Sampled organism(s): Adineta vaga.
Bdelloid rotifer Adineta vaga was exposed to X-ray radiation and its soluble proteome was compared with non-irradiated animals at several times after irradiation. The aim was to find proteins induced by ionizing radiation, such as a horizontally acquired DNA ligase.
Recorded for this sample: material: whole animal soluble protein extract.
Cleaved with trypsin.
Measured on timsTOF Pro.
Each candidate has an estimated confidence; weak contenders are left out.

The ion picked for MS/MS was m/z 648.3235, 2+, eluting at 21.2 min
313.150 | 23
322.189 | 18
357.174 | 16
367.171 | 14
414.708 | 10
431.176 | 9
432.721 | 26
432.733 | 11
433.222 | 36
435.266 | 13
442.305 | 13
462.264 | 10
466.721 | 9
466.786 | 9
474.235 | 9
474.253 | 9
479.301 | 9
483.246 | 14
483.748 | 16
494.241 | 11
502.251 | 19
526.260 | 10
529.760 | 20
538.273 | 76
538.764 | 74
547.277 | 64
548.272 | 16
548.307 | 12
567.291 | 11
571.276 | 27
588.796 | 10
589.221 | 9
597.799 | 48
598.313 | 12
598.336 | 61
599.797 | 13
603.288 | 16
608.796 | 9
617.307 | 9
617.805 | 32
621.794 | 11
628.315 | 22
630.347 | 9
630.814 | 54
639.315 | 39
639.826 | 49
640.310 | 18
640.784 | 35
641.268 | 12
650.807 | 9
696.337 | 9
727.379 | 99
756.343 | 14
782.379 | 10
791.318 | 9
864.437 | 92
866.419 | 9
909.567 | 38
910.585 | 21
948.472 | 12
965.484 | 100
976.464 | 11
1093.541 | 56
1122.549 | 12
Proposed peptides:
* TTQTYEHIFR (0.98)
Mass error: +1.4 ppm | Matched intensity: 43% | Bonds covered: 6 of 9 | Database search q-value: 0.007 | Residues whose order the peaks leave open: Y5-H7, F9-R10
Fragment annotation:
965.484 y7
864.437 y6
538.273 y8-H2O 2+
538.764 y8-NH3 2+
547.277 y8 2+
1093.541 y8
597.799 y9 2+
639.315 precursor-H2O 2+
432.721 y6 2+
313.150 b3-H2O
322.189 y2
483.748 y7 2+ M+1
483.246 y7 2+
435.266 y3
588.796 y9-H2O 2+
474.235 y7-H2O 2+